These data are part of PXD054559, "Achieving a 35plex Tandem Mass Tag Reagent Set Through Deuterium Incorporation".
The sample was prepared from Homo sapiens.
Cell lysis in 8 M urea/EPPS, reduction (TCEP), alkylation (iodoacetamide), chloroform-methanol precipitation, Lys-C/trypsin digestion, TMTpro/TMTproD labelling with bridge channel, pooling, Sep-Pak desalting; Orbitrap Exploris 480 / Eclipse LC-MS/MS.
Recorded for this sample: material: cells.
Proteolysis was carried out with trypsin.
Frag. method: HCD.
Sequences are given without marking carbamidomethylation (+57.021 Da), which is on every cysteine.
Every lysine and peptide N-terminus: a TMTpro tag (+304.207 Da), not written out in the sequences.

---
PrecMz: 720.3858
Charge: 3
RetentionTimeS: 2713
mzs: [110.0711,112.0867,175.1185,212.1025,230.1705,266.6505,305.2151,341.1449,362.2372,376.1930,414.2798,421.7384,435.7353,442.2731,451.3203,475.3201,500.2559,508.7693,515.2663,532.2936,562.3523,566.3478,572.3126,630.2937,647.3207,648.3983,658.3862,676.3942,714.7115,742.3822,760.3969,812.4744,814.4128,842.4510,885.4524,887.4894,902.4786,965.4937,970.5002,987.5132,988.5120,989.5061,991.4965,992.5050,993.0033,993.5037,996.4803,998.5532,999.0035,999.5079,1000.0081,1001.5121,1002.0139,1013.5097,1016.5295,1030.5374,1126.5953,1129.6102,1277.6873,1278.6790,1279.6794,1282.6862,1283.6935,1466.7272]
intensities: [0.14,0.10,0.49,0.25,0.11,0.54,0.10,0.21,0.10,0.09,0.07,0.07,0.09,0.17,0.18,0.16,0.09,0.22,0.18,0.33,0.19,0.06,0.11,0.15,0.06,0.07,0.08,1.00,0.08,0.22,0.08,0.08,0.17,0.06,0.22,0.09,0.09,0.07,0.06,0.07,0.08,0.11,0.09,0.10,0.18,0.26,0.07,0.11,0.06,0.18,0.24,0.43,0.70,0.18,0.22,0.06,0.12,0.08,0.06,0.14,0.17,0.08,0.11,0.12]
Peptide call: GLSNPNELQAAIDSNRR
How sure: firm
Chemical formula: C83[13C]7H152N28[15N]2O31
Theoretical neutral mass: 2158.1415 Da
Mass error: -2.8 ppm
Share of listed intensity explained: 56%
Bonds covered: 12 of 16
From protein: AT-rich interactive domain-containing protein 3A (ARID3A, Q99856)
Protein positions: 331-347
Organism: Homo sapiens
Measured neutral mass: 2158.136 Da
Order not fixed by the main ion series: P5-N6, S14-R16
Peak identities:
- 112.0867: imm R-17
- 175.1185: y1
- 212.1025: internal NP
- 266.6505: y4^2
- 305.2151: intact tag
- 341.1449: internal PNE
- 362.2372: b1
- 475.3201: b2
- 515.2663: y4-17
- 532.2936: y4
- 562.3523: b3
- 572.3126: y10^2
- 630.2937: y5-17
- 647.3207: y5
- 648.3983: a4
- 658.3862: b4-18
- 676.3942: b4
- 714.7115: precursor-17^3
- 742.3822: y13^2
- 760.3969: y6
- 814.4128: y7-17
- 885.4524: y8-17
- 887.4894: b6
- 902.4786: y8
- 999.5079: b7-17
- 1013.5097: y9-17
- 1016.5295: b7
- 1030.5374: y9
- 1126.5953: y10-17
- 1129.6102: b8
- 1466.7272: y13-17